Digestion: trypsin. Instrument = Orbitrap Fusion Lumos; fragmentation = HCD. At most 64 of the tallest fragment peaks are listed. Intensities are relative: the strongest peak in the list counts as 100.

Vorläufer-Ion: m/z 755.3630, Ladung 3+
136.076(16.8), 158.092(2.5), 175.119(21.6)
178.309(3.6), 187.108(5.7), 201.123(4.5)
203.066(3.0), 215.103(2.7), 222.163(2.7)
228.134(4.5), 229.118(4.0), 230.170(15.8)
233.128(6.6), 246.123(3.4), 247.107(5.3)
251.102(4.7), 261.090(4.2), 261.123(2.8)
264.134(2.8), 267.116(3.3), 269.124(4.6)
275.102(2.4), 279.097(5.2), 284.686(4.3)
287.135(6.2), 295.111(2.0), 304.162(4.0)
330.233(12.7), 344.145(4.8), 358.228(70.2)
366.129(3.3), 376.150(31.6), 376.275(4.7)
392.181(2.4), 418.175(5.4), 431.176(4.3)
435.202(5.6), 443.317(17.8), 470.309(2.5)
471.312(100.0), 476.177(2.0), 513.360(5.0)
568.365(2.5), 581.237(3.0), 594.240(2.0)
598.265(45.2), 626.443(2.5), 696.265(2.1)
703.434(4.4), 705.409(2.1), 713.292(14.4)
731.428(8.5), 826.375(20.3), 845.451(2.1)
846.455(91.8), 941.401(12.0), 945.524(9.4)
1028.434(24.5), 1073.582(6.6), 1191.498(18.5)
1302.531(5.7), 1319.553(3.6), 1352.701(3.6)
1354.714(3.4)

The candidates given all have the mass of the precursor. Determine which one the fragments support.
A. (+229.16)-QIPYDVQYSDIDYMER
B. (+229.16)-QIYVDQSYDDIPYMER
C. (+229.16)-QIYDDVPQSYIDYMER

Choice A ((+229.16)-QIPYDVQYSDIDYMER). How many b and y ions does each candidate match? 17 for A, 6 for B and 8 for C.

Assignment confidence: very high, 99%
Fragment matches: 136.076 -> immonium Y, 158.092 -> y1-NH3, 175.119 -> y1, 187.108 -> int. DV-CO, 201.123 -> int. DI-CO, 203.066 -> int. SD, 215.103 -> int. DV, 228.134 -> int. VQ, 229.118 -> int. DI, 230.170 -> tag ion, 233.128 -> int. PY-CO, 251.102 -> int. YS, 261.090 -> int. ME, 261.123 -> int. PY, 267.116 -> int. YM-CO, 279.097 -> int. YD, 287.135 -> y2-NH3, 295.111 -> int. YM, 304.162 -> y2, 330.233 -> a1, 344.145 -> int. DID, 358.228 -> b1, 366.129 -> int. YSD, 376.150 -> int. PYD, 392.181 -> int. IDY, 418.175 -> y3-NH3, 431.176 -> int. SDID, 435.202 -> y3, 443.317 -> a2, 471.312 -> b2, 568.365 -> b3, 581.237 -> y4-NH3, 598.265 -> y4, 696.265 -> y5-NH3, 703.434 -> a4, 713.292 -> y5, 731.428 -> b4, 826.375 -> y6, 846.455 -> b5, 941.401 -> y7, 945.524 -> b6, 1028.434 -> y8, 1073.582 -> b7, 1191.498 -> y9, 1302.531 -> y10-NH3, 1319.553 -> y10